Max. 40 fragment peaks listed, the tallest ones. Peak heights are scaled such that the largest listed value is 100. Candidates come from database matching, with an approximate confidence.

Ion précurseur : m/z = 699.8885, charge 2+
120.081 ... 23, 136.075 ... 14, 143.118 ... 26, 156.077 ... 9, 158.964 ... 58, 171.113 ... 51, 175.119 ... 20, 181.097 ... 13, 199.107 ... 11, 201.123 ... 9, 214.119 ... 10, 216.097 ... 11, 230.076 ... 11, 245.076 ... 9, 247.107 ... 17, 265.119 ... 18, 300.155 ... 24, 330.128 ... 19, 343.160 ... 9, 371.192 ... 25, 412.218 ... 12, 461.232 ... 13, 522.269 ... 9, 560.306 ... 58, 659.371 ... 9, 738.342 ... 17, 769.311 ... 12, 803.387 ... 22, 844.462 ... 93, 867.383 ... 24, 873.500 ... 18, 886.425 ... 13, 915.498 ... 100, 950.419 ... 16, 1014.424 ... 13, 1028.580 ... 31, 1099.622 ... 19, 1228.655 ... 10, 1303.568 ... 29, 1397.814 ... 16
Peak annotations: 175.119 y1 | 844.462 y8 | 915.498 y9 | 1028.580 y10 | 1099.622 y11 | 1228.655 y12 | 171.113 b2 | 300.155 b3 | 371.192 b4 | 143.118 a2 | 201.123 internal IS
Candidate peptides:
#1 AVEALAGNISNLAR [0.99]
Molecular formula: C59H103N19O20; Theoretical neutral mass: 1397.7627 Da; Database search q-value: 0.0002; Protein match: Uncharacterized protein (NVIE_000850, A0A060HF76); Position in protein: 96-109; Organism: Nitrososphaera viennensis; Order taken from the database: A1-V2, G7-A13

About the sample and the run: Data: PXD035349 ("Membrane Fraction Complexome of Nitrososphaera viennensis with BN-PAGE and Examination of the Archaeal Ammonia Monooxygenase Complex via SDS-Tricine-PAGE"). The sample was prepared from Nitrososphaera viennensis EN76. The sample: strain: EN76; material: membrane fraction; medium: freshwater medium with ammonium chloride and pyruvate; setting: continuous bioreactor culture; extract: n-dodecyl-beta-D-maltoside solubilised membrane proteins, gel bands. The digestion used trypsin. The experiment used Q Exactive HF as its mass spectrometer. Note that fragments of known charge are reported as if singly charged.